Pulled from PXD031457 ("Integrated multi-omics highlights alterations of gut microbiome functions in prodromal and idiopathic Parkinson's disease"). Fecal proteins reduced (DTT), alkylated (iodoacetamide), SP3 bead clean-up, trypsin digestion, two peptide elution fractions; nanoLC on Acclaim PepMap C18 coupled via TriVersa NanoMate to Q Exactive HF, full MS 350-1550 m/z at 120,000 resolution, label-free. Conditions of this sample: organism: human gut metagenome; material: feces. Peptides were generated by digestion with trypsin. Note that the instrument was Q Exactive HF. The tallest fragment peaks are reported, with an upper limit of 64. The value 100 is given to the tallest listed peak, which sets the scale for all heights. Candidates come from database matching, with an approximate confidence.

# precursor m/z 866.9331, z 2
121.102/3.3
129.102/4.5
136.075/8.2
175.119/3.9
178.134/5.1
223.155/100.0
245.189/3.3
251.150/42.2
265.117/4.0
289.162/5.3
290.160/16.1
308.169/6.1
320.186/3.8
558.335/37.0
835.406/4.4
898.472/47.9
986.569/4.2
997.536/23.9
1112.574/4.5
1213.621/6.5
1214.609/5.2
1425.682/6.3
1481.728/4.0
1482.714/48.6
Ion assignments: 175.119 y1, 289.162 y3, 558.335 y6, 898.472 y10, 997.536 y11, 1112.574 y12, 1213.621 y13, 1425.682 y15, 1482.714 y16, 251.150 b2, 308.169 b3, 835.406 b8, 290.160 b3-H2O, 223.155 a2
Candidates:
1. HLGPDTDVPAGDIGVGGR	0.99
PTMs: none
Matched intensity: 89%
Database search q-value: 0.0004